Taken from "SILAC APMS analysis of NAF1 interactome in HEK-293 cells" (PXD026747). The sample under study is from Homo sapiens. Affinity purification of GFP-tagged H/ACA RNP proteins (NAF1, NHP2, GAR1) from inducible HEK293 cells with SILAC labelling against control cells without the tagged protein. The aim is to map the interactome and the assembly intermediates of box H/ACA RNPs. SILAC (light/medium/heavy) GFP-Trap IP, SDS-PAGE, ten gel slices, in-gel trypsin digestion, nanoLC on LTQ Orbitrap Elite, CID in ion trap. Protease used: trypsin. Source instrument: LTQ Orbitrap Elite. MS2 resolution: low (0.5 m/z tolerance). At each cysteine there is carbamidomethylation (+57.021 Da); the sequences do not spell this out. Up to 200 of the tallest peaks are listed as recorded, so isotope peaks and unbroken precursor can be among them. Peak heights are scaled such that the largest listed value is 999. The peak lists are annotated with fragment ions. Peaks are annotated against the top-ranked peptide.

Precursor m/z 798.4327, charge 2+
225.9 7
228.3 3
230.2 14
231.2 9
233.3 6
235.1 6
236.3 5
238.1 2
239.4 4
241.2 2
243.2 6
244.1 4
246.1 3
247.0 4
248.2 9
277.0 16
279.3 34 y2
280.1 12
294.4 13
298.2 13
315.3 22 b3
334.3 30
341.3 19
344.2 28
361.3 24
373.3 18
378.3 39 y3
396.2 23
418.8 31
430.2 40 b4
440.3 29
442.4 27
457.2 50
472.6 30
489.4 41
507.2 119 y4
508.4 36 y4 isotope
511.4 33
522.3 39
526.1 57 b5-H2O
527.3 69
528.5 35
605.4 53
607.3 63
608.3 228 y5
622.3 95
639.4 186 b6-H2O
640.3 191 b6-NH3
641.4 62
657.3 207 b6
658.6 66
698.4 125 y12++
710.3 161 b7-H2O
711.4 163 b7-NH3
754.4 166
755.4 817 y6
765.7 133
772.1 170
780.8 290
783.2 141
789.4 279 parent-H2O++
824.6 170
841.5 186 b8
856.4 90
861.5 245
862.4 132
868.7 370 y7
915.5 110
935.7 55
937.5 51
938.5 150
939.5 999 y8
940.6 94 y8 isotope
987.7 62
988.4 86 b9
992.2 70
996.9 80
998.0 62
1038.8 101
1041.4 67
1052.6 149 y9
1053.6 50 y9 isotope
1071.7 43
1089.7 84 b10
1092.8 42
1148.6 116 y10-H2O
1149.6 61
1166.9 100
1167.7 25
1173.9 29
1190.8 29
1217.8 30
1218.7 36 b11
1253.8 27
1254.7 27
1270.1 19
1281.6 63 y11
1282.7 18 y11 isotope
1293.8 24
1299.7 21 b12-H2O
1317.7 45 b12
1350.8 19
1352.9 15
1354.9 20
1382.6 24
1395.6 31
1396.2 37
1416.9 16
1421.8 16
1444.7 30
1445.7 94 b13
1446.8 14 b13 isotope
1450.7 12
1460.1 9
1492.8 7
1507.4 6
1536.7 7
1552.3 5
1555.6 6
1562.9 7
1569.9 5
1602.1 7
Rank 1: SINDNIAIFTEVQK(+4.03) - 99%
PTMs: a SILAC label on K14
Elemental formula: C70H110[2H]4N18O24
Calculated monoisotopic mass: 1594.8504 Da
Backbone bonds with an ion: 12 of 13
Source protein: Cytoskeleton-associated protein 4 (CKAP4, Q07065)
Location: 247-260